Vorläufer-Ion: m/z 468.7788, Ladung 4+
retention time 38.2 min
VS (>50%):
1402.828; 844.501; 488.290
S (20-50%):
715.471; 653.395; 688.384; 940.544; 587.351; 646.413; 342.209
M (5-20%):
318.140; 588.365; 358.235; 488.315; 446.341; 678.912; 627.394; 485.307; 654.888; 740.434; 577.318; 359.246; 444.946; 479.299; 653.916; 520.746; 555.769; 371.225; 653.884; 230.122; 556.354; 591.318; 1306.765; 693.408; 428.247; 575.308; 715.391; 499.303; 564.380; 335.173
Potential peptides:
1) DLLKPYGKLEKVELAR: good, 90%
Elemental formula: C86H146N22O24 | Calculated mass: 1871.0880 Da | Intensity explained: 41% | Backbone bonds with an ion: 8 of 15 | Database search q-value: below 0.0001
Interpreted peaks: 342.209 (b3+), 358.235 (y6++), 359.246 (y3+), 479.299 (y8++), 488.290 (y4+), 653.395 (y11++), 693.408 (y12-NH3++), 844.501 (y7+), 1402.828 (y12+)

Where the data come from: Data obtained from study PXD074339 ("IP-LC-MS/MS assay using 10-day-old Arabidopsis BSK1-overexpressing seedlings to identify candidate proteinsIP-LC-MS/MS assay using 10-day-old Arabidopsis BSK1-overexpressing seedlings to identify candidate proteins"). Organism: Arabidopsis thaliana. The peptides come from proteins digested with trypsin. The peptide ions were fragmented by CID; the mass spectrometer was timsTOF Pro.